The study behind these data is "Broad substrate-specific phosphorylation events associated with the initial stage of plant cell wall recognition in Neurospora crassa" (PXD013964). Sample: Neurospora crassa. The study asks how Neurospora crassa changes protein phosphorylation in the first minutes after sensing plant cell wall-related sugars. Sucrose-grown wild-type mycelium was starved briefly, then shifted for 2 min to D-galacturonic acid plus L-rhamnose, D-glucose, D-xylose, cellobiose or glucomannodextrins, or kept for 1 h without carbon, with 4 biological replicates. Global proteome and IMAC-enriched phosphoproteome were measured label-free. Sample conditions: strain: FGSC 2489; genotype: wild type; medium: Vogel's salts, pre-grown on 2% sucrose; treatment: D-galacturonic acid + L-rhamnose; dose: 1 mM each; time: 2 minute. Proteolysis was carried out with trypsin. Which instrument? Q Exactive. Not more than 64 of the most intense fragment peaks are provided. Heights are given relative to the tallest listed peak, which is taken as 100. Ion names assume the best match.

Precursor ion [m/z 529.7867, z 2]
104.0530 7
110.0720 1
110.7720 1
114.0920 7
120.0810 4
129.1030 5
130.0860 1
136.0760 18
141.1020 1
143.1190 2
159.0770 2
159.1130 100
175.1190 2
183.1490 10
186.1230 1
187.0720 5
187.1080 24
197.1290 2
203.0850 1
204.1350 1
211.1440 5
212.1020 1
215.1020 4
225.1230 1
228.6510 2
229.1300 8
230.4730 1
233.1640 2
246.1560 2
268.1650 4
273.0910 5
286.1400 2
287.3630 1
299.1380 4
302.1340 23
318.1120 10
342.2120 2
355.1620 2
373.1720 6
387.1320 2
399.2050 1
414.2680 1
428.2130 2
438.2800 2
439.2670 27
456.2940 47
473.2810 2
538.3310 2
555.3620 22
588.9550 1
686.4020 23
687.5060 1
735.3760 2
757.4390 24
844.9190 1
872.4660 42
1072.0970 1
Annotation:
* 104.0530 = immonium M
* 159.0770 = internal-DA-CO
* 159.1130 = a2
* 183.1490 = internal-PI-CO
* 187.0720 = internal-DA
* 187.1080 = b2
* 197.1290 = internal-VP
* 203.0850 = internal-AM
* 211.1440 = internal-PI
* 215.1020 = internal-VD
* 229.1300 = y2-NH3
* 246.1560 = y2
* 268.1650 = internal-PIG
* 286.1400 = internal-VDA
* 302.1340 = b3
* 318.1120 = internal-DAM
* 342.2120 = y3-NH3
* 355.1620 = b4-H2O
* 373.1720 = b4
* 399.2050 = internal-AMVP
* 438.2800 = y4-H2O
* 439.2670 = y4-NH3
* 456.2940 = y4
* 538.3310 = y5-NH3
* 555.3620 = y5
* 686.4020 = y6
* 757.4390 = y7
* 872.4660 = y8
ID: SVDAMVPIGR(me)
P(correct): 0.65
Observed mass: 1057.559 Da